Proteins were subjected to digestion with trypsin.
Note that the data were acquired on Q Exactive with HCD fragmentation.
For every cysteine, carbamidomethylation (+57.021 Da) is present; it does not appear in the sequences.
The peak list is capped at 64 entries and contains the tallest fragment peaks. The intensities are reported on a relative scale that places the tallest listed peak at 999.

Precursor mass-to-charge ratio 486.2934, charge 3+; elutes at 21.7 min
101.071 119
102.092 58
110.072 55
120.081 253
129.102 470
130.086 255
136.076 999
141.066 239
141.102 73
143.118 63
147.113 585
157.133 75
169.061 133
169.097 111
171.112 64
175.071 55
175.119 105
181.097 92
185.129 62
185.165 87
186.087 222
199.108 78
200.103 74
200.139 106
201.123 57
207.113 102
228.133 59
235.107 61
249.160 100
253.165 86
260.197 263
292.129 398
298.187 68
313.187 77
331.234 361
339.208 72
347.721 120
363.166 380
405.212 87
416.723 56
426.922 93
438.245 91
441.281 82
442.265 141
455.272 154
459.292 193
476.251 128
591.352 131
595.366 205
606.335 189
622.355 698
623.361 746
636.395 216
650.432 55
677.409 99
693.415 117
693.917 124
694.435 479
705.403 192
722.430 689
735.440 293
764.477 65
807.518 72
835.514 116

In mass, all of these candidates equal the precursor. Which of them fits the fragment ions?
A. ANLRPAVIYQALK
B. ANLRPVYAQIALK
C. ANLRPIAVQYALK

Choice A, ANLRPAVIYQALK.

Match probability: 0.99
Explained peaks: Q immonium (101.071), y(1)-H2O (129.102), y(1)-NH3 (130.086), Y immonium (136.076), int PA-CO (141.102), int AV-CO (143.118), y(1) (147.113), int AL-CO (157.133), b(2)-NH3 (169.061), int PA (169.097), int AV (171.112), int AL (185.129), b(2) (186.087), int QA (200.103), int NL-CO (200.139), int NL (228.133), y(2) (260.197), int YQ (292.129), int QAL (313.187), y(3) (331.234), int YQA (363.166), int IYQ (405.212), b(4)-NH3 (438.245), y(4)-H2O (441.281), y(4)-NH3 (442.265), b(4) (455.272), y(4) (459.292), int IYQA (476.251), a(6) (595.366), b(6)-NH3 (606.335), y(5) (622.355), b(6) (623.361), y(11)++ (636.395), y(12)++ (693.415), y(12)++ M+1 (693.917), a(7) (694.435), b(7)-NH3 (705.403), b(7) (722.430), y(6) (735.440), a(8) (807.518), b(8) (835.514)